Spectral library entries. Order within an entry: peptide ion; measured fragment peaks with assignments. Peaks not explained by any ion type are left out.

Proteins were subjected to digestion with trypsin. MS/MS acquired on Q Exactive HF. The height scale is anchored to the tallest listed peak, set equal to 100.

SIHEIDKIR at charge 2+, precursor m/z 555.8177
173.13 41 a2
175.12 25 y1
201.12 2 b2
239.11 14 int(HE-CO)
244.13 2 int(DK)
249.10 8 int(HE-H2O)
251.15 2 int(IH)
267.11 27 int(HE)
288.20 3 y2
320.17 21 b3-H2O
338.18 30 b3
380.20 2 int(IHE)
399.27 2 y3-NH3
416.30 45 y3
447.25 2 y7-NH3^2
455.76 100 y7^2
467.23 13 b4
495.22 4 int(HEID)
514.30 3 y4-NH3
531.33 22 y4
547.31 3 prec-NH3^2
644.41 51 y5
755.44 7 y6-H2O
756.43 3 y6-NH3
773.45 89 y6
910.51 31 y7
Estimated confidence: secure, 99%

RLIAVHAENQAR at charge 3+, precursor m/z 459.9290
175.12 20 y1
345.73 15 b6^2
454.31 15 b4
488.26 16 y4
525.39 55 a5
553.38 100 b5
617.31 18 y5
688.33 73 y6
Estimated confidence: secure, 99%

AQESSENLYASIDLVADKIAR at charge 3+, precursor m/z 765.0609
171.11 7 int(VA)
173.13 14 int(SI-CO)
175.12 8 y1
183.08 69 b2-NH3
200.10 100 b2
201.12 15 int(SI)
217.08 11 int(ES)
229.12 15 int(ID)
316.15 11 int(SID)
329.14 14 b3
331.12 16 int(SEN)
487.33 41 y4
636.37 15 y12^2
673.40 55 y6
772.46 38 y7
885.56 32 y8
1000.58 76 y9
1200.70 71 y11
1271.73 78 y12
1434.79 59 y13
Estimated confidence: secure, 99%

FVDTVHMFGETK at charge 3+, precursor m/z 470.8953
219.15 100 a2
230.15 10 y2-H2O
247.14 9 b2
248.16 57 y2
425.20 33 y7^2
434.22 11 y4
453.21 15 int(DTVH)
581.30 32 y5
712.33 31 y6
849.39 16 y7
Estimated confidence: secure, 99%

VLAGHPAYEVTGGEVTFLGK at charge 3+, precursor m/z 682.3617
159.08 11 int(TG)
185.16 63 a2
186.12 9 y2-H2O
204.13 19 y2
213.16 14 b2
216.10 10 int(TGG)
266.12 18 int(AGH)
317.22 23 y3
345.14 13 int(TGGE)
450.28 15 a5
464.28 19 y4
478.28 39 b5
565.34 38 y5
664.40 46 y6
809.43 19 b8
850.46 41 y8
907.49 55 y9
938.47 100 b9
1008.53 48 y10
1037.54 42 b10
Estimated confidence: secure, 99%